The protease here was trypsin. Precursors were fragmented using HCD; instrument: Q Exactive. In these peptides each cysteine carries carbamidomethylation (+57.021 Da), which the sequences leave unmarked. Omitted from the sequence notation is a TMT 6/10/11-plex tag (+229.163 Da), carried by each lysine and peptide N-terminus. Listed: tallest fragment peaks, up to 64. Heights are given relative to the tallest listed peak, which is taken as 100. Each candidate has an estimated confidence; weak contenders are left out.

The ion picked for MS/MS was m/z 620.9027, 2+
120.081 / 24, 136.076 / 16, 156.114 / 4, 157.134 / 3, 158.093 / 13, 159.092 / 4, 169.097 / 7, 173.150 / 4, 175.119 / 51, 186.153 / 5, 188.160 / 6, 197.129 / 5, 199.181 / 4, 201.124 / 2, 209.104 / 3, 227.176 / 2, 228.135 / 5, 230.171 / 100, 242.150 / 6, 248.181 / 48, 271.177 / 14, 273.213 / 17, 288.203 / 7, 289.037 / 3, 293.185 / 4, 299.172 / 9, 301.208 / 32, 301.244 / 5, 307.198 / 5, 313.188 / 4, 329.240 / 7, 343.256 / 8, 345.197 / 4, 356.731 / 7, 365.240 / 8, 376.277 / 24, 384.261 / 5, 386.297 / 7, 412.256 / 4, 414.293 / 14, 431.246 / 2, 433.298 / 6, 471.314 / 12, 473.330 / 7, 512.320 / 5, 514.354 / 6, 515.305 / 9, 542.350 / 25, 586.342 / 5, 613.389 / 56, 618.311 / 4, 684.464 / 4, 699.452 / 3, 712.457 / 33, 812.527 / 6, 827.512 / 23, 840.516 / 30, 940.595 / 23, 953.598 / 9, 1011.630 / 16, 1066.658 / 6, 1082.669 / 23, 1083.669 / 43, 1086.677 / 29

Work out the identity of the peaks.
175.119 is y1 +R, 288.203 is y2 +L, 699.452 is y6, 827.512 is y8 +GA, 940.595 is y9 +L, 301.208 is b1 +A, 414.293 is b2 +L, 471.314 is b3 +G, 542.350 is b4 +A, 613.389 is b5 +A, 712.457 is b6 +V, 840.516 is b7 +Q, 953.598 is b8 +L, 158.093 is y1-NH3, 271.177 is y2-NH3, 384.261 is y3-NH3, 512.320 is y4-NH3, 273.213 is a1, 386.297 is a2, 514.354 is a4, 684.464 is a6, 812.527 is a7, 199.181 is internal LL-CO, 227.176 is internal LL, 228.135 is internal VQ, 242.150 is internal QL, 299.172 is internal AVQ, 313.188 is internal LGAA, 412.256 is internal AVQL, 230.171 is cleaved tag

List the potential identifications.
ALGAAVQLLR
Estimated confidence: confident, 99%